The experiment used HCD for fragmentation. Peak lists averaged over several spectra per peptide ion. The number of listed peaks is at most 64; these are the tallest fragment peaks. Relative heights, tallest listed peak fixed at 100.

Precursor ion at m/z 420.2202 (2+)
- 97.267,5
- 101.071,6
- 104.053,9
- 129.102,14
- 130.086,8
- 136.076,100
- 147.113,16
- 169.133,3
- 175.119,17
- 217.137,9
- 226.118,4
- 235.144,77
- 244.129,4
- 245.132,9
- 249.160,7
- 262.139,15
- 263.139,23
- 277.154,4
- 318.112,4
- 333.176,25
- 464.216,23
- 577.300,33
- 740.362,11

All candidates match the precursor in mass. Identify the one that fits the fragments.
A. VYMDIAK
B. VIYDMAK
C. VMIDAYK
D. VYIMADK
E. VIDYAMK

D (VYIMADK).

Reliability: almost certain, 99%
Ion assignments:
104.053 → Imm-M
129.102 → y1-18
130.086 → y1-17
136.076 → Imm-Y
147.113 → y1
217.137 → internal IM-28
235.144 → a2
244.129 → y2-18
245.132 → internal IM
249.160 → internal YI-28
262.139 → y2
263.139 → b2
277.154 → internal YI
318.112 → internal MAD
333.176 → y3
464.216 → y4
577.300 → y5
740.362 → y6